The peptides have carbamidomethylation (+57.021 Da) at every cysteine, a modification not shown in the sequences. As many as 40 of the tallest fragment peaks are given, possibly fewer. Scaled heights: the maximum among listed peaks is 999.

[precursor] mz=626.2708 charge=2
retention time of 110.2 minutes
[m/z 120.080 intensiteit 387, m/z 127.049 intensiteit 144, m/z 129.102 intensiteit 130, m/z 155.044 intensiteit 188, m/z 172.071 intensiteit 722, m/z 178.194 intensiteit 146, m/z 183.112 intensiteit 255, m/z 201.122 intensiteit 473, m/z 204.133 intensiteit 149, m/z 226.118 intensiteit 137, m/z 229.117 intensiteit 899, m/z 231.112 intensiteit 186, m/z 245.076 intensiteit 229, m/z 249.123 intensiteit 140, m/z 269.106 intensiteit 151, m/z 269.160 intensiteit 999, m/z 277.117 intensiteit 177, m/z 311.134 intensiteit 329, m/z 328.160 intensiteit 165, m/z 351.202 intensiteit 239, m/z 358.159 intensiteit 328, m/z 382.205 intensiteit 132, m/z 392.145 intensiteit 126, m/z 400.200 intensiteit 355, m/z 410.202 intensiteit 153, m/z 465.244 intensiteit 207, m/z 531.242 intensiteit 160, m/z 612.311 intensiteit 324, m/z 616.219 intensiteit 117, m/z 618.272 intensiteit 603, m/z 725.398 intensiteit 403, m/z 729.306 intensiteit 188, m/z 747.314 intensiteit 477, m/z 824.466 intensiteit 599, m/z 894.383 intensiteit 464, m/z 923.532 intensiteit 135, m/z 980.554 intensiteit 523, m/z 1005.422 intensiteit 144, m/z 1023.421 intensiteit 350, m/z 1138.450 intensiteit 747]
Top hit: IDEFESMMHL
Match confidence: 0.99
Modified residues: none | Formula: C54H82N12O18S2 | Theoretical neutral mass: 1250.5311 Da | Error: -3.3 ppm | Intensity explained: 58% | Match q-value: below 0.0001 | Protein: Ermin (ERMN, Q8TAM6) | Position in protein: 275-284 | Measured neutral mass: 1250.527 Da
Fragment ions: 120.08 -> F immonium | 201.12 -> a2 | 229.12 -> b2 | 245.08 -> internal-DE | 249.12 -> internal-EF-CO | 269.11 -> internal-MH | 269.16 -> y2 | 277.12 -> internal-EF | 358.16 -> b3 | 392.15 -> internal-DEF | 400.20 -> y3 | 531.24 -> y4 | 618.27 -> y5 | 729.31 -> y6-H2O | 747.31 -> y6 | 894.38 -> y7 | 1005.42 -> y8-H2O | 1023.42 -> y8 | 1138.45 -> y9
Probable second peptide in the scan: GNVGVVLFNFGK (2+, m/z 625.85): 172.07 -> b2 | 204.13 -> y2 | 328.16 -> b4 | 351.20 -> y3 | 465.24 -> y4 | 612.31 -> y5 | 725.40 -> y6 | 824.47 -> y7 | 923.53 -> y8 | 980.55 -> y9

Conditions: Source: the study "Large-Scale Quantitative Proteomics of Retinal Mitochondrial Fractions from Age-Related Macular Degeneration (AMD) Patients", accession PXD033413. Sampled organism(s): Homo sapiens. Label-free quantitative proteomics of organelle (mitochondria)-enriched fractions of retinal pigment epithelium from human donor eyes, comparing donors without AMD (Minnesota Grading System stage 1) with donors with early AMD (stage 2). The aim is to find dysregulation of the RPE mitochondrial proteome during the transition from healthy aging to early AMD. Sample details: material: retinal pigment epithelium, organelle-enriched fraction; clinical group: early AMD (Minnesota Grading System stage 2). Digest: trypsin. MS instrument: Orbitrap Fusion Lumos.